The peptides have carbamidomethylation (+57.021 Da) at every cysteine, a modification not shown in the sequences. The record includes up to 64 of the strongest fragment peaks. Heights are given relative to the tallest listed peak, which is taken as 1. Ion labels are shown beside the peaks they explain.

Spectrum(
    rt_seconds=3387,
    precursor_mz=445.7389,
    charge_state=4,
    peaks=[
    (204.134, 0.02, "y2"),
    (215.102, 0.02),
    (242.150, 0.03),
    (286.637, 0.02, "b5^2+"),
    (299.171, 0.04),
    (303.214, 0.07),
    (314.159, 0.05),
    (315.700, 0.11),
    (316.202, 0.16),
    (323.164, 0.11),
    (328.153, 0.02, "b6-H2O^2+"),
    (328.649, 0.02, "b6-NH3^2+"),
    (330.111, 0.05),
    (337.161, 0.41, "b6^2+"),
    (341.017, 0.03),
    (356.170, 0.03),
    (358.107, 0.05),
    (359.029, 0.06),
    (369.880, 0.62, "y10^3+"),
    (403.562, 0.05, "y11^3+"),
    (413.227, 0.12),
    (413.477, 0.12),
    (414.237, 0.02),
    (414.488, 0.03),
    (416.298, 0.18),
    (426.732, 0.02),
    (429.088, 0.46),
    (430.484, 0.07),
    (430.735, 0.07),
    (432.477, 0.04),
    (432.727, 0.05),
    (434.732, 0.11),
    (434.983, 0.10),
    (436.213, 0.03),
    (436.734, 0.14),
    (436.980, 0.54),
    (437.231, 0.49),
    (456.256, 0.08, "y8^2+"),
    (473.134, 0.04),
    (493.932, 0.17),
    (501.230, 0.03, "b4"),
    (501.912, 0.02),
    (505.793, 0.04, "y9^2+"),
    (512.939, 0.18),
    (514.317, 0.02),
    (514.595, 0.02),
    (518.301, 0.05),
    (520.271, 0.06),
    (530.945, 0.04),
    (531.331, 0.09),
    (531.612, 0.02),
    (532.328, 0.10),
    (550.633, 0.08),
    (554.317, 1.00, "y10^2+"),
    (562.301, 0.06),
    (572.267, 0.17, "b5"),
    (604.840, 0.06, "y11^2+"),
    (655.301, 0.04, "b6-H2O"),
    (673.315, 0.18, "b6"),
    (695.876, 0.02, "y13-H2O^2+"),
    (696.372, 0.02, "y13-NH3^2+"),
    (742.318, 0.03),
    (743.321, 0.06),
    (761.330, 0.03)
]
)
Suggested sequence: K[Carbamyl]AEEATPVTALRHEGK
Estimated probability: 30%
Other contenders: nothing close

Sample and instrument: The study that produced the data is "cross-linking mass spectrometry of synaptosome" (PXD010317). Sample species: Mus musculus. Conditions of this sample: run type: fraction series; strain: C57BL/6; material: hippocampus; extract: synaptosome fraction; treatment: DSSO cross-linking; fraction: SCX fraction 18. Proteins were proteolysed with trypsin. Run on LTQ Orbitrap Elite, fragmented with CID.